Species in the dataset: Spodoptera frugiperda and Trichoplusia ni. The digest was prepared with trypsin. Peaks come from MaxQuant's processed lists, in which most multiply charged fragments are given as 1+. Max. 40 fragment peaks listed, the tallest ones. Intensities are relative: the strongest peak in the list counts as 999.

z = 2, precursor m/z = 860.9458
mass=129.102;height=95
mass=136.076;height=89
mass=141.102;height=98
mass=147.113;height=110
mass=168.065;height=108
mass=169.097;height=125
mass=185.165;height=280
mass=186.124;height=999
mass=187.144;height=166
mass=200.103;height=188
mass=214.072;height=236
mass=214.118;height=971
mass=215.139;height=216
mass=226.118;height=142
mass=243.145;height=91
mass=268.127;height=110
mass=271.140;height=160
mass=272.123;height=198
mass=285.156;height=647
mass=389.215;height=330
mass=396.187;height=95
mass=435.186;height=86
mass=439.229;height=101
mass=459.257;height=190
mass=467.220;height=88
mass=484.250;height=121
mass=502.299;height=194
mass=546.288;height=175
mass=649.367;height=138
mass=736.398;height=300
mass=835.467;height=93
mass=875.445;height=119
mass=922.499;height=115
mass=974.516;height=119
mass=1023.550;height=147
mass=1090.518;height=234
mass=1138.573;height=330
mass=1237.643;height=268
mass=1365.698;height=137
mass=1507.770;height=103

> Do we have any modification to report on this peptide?
No reportable modification.

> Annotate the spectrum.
{"y1": 147.113, "y4": 389.215, "y5": 502.299, "y6": 649.367, "y7": 736.398, "y8": 835.467, "y9": 922.499, "y10": 1023.550, "y11": 1138.573, "y12": 1237.643, "y14": 1365.698, "y16": 1507.770, "b2": 214.118, "b3": 285.156, "b6": 484.250, "y1-18": 129.102, "b3-17": 268.127, "b5-17": 396.187, "b6-17": 467.220, "a2": 186.124, "int AAG": 200.103, "int AAGA": 271.140}

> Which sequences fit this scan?
NVAAGAVDTSVSFLGNAK
Chance of being right: 99%
Could also be: n/a

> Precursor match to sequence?
The error is -1.2 ppm, given a calculated m/z of 860.9469.